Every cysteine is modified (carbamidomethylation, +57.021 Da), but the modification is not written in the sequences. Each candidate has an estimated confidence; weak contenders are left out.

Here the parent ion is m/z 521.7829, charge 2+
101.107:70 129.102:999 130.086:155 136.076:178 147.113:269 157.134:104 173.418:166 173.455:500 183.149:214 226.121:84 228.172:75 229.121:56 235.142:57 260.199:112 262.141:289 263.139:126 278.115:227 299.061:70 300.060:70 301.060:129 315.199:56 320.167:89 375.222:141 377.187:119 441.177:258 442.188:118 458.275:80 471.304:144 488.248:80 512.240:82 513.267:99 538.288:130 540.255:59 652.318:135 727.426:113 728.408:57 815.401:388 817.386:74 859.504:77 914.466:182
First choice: KVYNYIDK
Conf.: near certain
Modifications: none
Elemental formula: C49H75N11O14
Calculated mass: 1041.5495 Da
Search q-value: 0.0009
Source protein: Phophatidylinositol-4-phosphate 5-kinase (HMPREF0397_0610, D5RBM5)
Location: 100-107
Taxon: Fusobacterium nucleatum
Observed mass: 1041.551 Da
Peak assignments: 147.113 (y1); 262.141 (y2); 375.222 (y3); 538.288 (y4); 652.318 (y5); 815.401 (y6); 914.466 (y7); 228.172 (b2); 129.102 (y1-H2O); 130.086 (y1-NH3); 488.248 (b4-NH3); 101.107 (a1); 513.267 (precursor-NH3 2+); 441.177 (int(YNY)); 136.076 (imm Y)

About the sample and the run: organism=Fusobacterium nucleatum subsp. nucleatum ATCC 23726. The study maps the RNA landscape of Fusobacterium nucleatum and tests the regulatory sRNA FoxI by proteomics. Total protein or outer membrane fractions were analysed from bacteria carrying an empty vector, a FoxI overexpression plasmid, or a plasmid expressing the mutant FoxI-3C, with a gel region of interest analysed. Sample details: strain: ATCC 23726. Protease for the digest: trypsin. Instrument used: Orbitrap Fusion. Fragmentation used: HCD.